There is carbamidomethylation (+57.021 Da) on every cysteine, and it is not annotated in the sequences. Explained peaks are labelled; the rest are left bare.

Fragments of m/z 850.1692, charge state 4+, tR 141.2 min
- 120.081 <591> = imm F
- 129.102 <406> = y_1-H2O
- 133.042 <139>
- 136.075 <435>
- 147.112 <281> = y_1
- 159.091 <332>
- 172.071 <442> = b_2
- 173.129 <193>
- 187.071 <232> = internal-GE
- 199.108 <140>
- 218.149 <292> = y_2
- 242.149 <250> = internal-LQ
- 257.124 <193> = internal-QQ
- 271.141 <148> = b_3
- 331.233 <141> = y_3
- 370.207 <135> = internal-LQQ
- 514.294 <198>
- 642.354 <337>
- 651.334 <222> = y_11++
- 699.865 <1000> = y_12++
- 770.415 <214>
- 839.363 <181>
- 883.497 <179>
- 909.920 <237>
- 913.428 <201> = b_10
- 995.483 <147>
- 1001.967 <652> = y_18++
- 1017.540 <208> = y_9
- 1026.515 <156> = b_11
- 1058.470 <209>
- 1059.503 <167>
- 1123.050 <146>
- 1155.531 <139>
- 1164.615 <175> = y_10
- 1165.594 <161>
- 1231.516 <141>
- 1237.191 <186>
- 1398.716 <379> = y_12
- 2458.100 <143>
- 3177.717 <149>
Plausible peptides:
  GNVGQASGELLQQIGESDTDPHFQDALMQLAK, 90%
Formula: C144H229N41O52S
Precursor error: +6.5 ppm
Intensity explained: 59%
Backbone bonds with an ion: 12 of 31
Protein match: Talin-1 (TLN1, Q9Y490)
Position in protein: 642-673
Taxon: Homo sapiens
Observed mass: 3396.648 Da
Peptide ends: one end was not made by the enzyme

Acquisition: This one is from Homo sapiens. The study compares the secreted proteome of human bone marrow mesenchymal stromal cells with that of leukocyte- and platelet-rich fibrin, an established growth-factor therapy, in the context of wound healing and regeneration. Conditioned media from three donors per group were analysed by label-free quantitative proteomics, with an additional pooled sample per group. Conditioned media (48 h supplement-free culture or L-PRF), 3 kDa ultrafiltration, BCA assay, 10 µg protein trypsin digested; 0.5 µg peptides on Ultimate 3000 nano-LC with Orbitrap Exploris 480, label-free quantitation. Experimental condition: material: L-PRF conditioned medium; extract: conditioned medium, 3 kDa ultrafiltration. Digestion of the proteins employed trypsin. The fragmentation method was HCD.